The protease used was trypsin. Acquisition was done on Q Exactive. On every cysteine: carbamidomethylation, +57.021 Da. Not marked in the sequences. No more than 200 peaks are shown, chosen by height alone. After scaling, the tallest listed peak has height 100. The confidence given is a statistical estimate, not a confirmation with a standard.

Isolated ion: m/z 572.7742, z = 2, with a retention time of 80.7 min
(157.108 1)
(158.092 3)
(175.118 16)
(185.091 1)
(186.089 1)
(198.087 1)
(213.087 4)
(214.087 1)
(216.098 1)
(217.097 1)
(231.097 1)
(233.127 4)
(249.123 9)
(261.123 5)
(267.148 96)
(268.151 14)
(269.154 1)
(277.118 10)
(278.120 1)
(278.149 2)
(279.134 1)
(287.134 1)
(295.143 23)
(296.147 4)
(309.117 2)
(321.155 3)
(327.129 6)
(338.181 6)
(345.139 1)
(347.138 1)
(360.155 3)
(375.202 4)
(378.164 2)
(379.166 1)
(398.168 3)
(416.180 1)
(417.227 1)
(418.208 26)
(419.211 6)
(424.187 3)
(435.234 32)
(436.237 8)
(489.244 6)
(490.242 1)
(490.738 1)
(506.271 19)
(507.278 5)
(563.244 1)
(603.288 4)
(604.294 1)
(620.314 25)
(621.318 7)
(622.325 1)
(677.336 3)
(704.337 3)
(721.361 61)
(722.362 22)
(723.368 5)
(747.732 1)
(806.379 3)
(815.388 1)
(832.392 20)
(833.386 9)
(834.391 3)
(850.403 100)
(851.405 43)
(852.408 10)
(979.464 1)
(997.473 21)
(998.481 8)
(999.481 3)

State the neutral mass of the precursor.
Applying (m/z − 1.00728) × 2 yields 1143.534 Da.

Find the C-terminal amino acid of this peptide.
R (arginine).

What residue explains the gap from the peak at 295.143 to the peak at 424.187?
Peak-to-peak difference 129.044; matches glutamate (E), residue mass 129.043.

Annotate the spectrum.
157.108 = y1-H2O, 158.092 = y1-NH3, 175.118 = y1, 198.087 = internal TN-H2O, 213.087 = internal ET-H2O, 216.098 = internal TN, 231.097 = internal ET, 233.127 = internal PY-CO, 249.123 = internal FE-CO, 261.123 = internal PY, 267.148 = a2, 268.151 = a2 iso1, 269.154 = a2 iso2, 277.118 = internal FE, 278.120 = internal FE iso1, 287.134 = internal TNA, 295.143 = b2, 296.147 = b2 iso1, 321.155 = y2-NH3, 327.129 = internal ETN-H2O, 338.181 = y2, 345.139 = internal ETN, 360.155 = internal FET-H2O, 378.164 = internal FET, 379.166 = internal FET iso1, 416.180 = internal ETNA, 418.208 = y3-NH3, 419.211 = y3-NH3 iso1, 424.187 = b3, 435.234 = y3, 436.237 = y3 iso1, 489.244 = y4-NH3, 506.271 = y4, 507.278 = y4 iso1, 603.288 = y5-NH3, 604.294 = y5-NH3 iso1, 620.314 = y5, 621.318 = y5 iso1, 622.325 = y5 iso2, 704.337 = y6-NH3, 721.361 = y6, 722.362 = y6 iso1, 723.368 = y6 iso2, 832.392 = y7-H2O, 850.403 = y7, 851.405 = y7 iso1, 852.408 = y7 iso2, 979.464 = y8-H2O, 997.473 = y8, 998.481 = y8 iso1, 999.481 = y8 iso2

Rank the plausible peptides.
FFETNAPYR
Posterior probability: 99%

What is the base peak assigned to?
m/z: 850.403 | Ion: y7 | Description: the last 7 residues (ETNAPYR), charge 1+

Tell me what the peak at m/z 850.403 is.
The ion observed at m/z 850.403 is y7. It represents the last 7 residues (ETNAPYR), charge 1+.